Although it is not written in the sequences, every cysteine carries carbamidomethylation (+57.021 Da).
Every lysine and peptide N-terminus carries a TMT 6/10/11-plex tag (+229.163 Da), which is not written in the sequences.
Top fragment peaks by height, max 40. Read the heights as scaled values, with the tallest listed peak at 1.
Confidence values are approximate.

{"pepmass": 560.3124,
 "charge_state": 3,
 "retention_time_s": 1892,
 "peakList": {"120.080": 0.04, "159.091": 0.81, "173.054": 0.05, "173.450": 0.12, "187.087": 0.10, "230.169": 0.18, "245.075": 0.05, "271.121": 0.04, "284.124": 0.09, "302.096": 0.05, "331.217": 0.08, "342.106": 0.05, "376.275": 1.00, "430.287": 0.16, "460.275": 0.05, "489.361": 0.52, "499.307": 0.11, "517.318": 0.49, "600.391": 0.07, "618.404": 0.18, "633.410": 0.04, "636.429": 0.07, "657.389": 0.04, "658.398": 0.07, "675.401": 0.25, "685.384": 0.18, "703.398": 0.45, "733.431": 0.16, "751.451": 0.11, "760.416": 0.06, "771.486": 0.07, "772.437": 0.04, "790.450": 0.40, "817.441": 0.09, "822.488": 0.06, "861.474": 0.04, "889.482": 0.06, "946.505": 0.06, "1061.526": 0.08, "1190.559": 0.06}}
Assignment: TVSWWGDEIK
Confidence in the match: 0.99
Could also be: none found
Elemental formula: C73[13C]8H121N15[15N]2O21
Precursor error: +1.3 ppm
Share of listed intensity explained: 83%
Cleavages seen: 9 of 9
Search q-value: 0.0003
Observed mass: 1677.915 Da
Ions assigned: 159.091: immonium W; 173.054: int(GD); 230.169: cleaved tag; 245.075: int(DE); 302.096: int(GDE); 331.217: b1+; 376.275: y1+; 430.287: b2+; 489.361: y2+; 499.307: b3-H2O+; 517.318: b3+; 600.391: y3-H2O+; 618.404: y3+; 675.401: a4+; 685.384: b4-H2O+; 703.398: b4+; 733.431: y4+; 772.437: y5-H2O+; 790.450: y5+; 889.482: b5+; 946.505: b6+; 1061.526: b7+; 1190.559: b8+

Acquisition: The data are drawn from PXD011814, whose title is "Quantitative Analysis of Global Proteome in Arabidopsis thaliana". The sample comes from Arabidopsis thaliana. Sample conditions: material: seedling. The peptides result from digestion with trypsin. How were the spectra acquired? On Q Exactive, using HCD.